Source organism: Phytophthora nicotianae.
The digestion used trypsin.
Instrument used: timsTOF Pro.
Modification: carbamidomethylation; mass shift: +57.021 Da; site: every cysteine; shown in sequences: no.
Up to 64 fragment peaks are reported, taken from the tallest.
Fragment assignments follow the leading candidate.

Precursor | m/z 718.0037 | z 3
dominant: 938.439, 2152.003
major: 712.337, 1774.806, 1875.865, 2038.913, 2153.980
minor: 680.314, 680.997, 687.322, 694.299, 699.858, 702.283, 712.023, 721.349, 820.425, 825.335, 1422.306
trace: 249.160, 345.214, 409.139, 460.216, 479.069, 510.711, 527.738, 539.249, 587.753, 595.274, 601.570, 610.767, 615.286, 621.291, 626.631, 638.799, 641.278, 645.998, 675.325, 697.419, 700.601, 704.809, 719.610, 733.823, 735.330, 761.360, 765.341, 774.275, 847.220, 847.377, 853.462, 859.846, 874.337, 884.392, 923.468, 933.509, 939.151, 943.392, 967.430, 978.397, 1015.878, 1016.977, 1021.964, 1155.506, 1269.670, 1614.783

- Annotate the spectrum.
  y3 +PTK 345.214
y6 +FDN 721.349
y7 +V 820.425
y8 +L 933.509
y11 +HAQ 1269.670
y12 2+ +E 699.858
y14 +SE 1614.783
y15 +C 1774.806
y16 +T 1875.865
y16 2+ 938.439
y17 +Y 2038.913
y17 3+ 680.314
b8 2+ 510.711
b14 2+ 847.377
a2 249.160
parent-NH3 3+ 712.337
parent 2152.003

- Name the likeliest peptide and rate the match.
  1. IYTCSEEHAQLVFDNPTK: confident